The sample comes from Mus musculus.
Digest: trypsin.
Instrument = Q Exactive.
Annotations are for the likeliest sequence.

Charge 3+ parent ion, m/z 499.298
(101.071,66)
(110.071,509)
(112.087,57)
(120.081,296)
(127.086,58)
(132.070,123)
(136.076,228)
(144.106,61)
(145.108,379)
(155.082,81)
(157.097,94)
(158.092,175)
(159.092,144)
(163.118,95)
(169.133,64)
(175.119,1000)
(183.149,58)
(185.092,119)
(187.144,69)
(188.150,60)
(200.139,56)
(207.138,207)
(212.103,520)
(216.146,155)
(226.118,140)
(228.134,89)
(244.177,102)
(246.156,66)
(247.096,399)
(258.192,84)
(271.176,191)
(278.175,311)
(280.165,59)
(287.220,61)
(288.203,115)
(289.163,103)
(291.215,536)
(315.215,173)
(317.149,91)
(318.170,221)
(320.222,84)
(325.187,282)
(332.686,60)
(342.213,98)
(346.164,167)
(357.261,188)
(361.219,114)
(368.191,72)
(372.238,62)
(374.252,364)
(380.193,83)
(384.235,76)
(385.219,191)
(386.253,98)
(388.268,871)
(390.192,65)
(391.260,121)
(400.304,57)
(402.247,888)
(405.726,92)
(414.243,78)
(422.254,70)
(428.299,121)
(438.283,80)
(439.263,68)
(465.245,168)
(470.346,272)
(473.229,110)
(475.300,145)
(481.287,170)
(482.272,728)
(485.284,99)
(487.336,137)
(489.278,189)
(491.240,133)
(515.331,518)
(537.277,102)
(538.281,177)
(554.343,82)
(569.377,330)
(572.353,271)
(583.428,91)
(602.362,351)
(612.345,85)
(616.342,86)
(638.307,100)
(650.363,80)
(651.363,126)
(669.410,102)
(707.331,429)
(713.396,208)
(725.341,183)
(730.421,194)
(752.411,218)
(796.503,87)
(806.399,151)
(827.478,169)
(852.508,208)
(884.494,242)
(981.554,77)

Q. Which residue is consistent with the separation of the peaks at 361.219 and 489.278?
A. With a residue mass of 128.059, glutamine (Q) matches the gap of 128.059.

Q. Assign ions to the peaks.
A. imm Q = 101.07 | imm R-NH3 = 112.09 | tag ion = 145.11 | y1-NH3 = 158.09 | y1 = 175.12 | b2 = 289.16 | y3 = 361.22 | a3 = 374.25 | PGPQ internal = 380.19 | b3-H2O = 384.24 | b3 = 402.25 | y7-NH3++ = 405.73 | y7++ = 414.24 | y12+++ = 422.25 | y9-H2O++ = 482.27 | a4 = 487.34 | y4 = 489.28 | b4 = 515.33 | y5 = 602.36 | b6 = 669.41 | y6-NH3 = 713.40 | y6 = 730.42 | y7 = 827.48 | y8 = 884.49 | y9 = 981.55

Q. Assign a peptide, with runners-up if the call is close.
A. (itraq4)-SGLIPGPQLQSVR
Match probability: 90%